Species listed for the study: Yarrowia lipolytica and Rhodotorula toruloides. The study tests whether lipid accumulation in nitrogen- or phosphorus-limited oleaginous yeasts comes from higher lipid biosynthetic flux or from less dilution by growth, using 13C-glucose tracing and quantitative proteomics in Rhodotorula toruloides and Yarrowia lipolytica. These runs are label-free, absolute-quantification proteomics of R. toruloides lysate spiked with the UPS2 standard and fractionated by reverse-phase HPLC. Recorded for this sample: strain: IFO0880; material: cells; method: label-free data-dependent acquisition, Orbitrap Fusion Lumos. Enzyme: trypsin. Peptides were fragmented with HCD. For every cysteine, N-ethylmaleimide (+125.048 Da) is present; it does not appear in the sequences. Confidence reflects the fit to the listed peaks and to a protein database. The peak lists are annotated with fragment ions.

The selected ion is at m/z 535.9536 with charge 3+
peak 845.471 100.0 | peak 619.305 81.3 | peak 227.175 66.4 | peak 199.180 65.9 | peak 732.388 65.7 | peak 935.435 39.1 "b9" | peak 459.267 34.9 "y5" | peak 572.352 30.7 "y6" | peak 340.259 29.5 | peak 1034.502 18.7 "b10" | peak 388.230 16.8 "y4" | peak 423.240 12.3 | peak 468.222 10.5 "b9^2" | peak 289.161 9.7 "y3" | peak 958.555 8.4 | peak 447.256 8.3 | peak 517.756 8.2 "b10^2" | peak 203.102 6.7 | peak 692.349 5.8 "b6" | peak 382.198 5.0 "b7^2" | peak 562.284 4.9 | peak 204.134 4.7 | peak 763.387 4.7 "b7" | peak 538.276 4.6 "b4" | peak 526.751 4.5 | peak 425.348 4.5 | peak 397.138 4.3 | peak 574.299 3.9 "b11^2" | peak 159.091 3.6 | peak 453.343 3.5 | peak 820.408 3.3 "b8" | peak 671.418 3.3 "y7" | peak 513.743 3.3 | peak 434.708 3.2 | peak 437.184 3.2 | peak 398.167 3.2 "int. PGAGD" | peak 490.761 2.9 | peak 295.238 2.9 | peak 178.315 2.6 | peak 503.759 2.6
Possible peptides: {"FRFSPGAGDVLAVGGR": "very high"}
PTMs: none
Chemical formula: C72H112N22O20
Mass error: -2.1 ppm
Intensity explained: 29%
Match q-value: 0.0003
Measured neutral mass: 1604.839 Da
Order not fixed by the main ion series: F1-S4, P5-G6, G14-R16